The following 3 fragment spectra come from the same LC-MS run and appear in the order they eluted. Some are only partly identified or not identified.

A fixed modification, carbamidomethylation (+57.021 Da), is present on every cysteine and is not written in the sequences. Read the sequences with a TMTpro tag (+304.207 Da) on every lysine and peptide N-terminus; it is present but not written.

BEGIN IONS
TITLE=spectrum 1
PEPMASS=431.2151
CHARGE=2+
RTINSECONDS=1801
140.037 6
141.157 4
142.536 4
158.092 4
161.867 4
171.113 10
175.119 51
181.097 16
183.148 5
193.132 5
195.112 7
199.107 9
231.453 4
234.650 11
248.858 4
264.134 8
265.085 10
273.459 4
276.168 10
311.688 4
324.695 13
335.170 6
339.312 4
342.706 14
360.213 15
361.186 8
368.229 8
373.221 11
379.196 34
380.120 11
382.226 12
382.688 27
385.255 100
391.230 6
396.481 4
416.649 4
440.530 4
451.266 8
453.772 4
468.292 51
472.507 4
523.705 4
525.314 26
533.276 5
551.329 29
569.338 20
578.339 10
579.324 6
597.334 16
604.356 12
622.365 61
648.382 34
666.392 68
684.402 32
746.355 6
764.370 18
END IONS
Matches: no confident match
Precursor neutral mass: 860.416 Da

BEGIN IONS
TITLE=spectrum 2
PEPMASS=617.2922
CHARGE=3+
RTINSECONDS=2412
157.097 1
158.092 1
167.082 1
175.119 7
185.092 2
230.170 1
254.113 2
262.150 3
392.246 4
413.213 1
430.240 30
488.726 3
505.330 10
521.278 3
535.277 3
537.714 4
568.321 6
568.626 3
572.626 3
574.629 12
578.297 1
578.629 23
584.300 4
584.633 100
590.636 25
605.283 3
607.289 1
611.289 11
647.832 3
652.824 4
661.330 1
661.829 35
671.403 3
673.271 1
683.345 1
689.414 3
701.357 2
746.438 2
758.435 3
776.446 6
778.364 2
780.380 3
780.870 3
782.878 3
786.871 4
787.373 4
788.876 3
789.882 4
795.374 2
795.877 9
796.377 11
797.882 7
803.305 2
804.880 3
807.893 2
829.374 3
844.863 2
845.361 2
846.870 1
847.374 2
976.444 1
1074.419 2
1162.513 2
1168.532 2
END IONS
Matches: unassigned
Precursor neutral mass: 1848.855 Da

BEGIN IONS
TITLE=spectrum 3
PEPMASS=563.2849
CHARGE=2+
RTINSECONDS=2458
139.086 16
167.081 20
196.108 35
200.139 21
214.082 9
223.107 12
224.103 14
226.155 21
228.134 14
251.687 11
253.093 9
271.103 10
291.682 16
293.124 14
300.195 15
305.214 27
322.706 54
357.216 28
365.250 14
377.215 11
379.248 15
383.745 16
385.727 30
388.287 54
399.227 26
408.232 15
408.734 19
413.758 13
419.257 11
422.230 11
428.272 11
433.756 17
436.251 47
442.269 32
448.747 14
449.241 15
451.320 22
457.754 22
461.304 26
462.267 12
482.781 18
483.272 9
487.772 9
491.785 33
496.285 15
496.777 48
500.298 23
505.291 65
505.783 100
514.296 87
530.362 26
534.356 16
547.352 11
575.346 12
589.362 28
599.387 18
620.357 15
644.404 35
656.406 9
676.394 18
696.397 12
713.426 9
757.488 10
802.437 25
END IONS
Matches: none found
Precursor neutral mass: 1124.555 Da

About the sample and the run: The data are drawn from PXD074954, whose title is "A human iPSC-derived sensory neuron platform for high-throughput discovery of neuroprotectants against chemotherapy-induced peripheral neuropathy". Species of origin: Homo sapiens. The study builds a human iPSC-derived sensory neuron model of paclitaxel-induced axon degeneration and screens kinase inhibitors for neuroprotection, identifying STE20 kinases (MAP4K4, MINK1, TNIK) as targets. This dataset holds the 24 high-pH reversed-phase fractions of one TMTpro 18plex phosphoproteome multiplex, in which the compared conditions are mixed within each run. Experimental condition: run type: fraction series; extract: Fe-NTA phosphopeptide enrichment; fraction: 6. Cleavage enzyme: trypsin. Instrument: Orbitrap Ascend, HCD.